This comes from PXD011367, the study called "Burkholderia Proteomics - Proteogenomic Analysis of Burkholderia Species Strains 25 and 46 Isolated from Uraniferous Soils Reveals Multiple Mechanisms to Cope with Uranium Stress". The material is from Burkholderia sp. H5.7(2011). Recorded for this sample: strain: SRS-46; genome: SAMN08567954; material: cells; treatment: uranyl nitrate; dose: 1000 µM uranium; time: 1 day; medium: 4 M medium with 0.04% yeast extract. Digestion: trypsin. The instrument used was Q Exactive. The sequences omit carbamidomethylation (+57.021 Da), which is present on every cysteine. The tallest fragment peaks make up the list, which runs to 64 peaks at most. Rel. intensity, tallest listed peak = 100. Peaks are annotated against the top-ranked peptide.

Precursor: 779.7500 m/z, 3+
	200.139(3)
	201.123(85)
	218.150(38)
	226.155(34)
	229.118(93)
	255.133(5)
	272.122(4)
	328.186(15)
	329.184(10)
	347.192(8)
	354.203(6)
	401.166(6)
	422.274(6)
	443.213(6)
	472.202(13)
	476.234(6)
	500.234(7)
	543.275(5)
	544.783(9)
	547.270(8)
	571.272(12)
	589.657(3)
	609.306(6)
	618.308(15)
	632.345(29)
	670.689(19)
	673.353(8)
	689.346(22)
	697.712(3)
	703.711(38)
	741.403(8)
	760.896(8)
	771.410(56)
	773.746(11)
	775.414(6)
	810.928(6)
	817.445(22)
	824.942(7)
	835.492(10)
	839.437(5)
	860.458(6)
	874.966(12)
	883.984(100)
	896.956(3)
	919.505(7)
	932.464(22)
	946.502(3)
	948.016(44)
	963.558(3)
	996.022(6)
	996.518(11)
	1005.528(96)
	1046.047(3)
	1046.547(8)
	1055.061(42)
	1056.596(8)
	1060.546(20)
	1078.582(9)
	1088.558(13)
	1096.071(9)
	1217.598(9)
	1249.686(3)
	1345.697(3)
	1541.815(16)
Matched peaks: y2-18 200.139; a2 201.123; y2 218.150; int PK 226.155; b2 229.118; int VDG 272.122; b3 328.186; y3-18 329.184; y3 347.192; int EGVD 401.166; int PKPV 422.274; b4 443.213; y4 476.234; b5 500.234; a6 543.275; y11(2+) 544.783; y5 547.270; b6 571.272; y12(2+) 609.306; y6 618.308; y20(3+) 670.689; y13(2+) 673.353; y7 689.346; y21(3+) 703.711; y22(3+) 741.403; b15(2+) 760.896; y15(2+) 771.410; precursor-18(3+) 773.746; y8 817.445; b16(2+) 824.942; b17(2+) 860.458; y17(2+) 883.984; y18(2+) 919.505; y9 932.464; y19(2+) 948.016; b20(2+) 996.022; y20-18(2+) 996.518; y20(2+) 1005.528; y21-18(2+) 1046.047; y21-17(2+) 1046.547; y21(2+) 1055.061; b21(2+) 1060.546; y11 1088.558; b22(2+) 1096.071; y12 1217.598; b12 1249.686; y13 1345.697; y15 1541.815
Proposed sequence: DLVDGAPKPVKEGVDKAAAEEAK (99%)
Modified residues: none | Formula: C101H169N27O36 | Calculated mass: 2336.2224 Da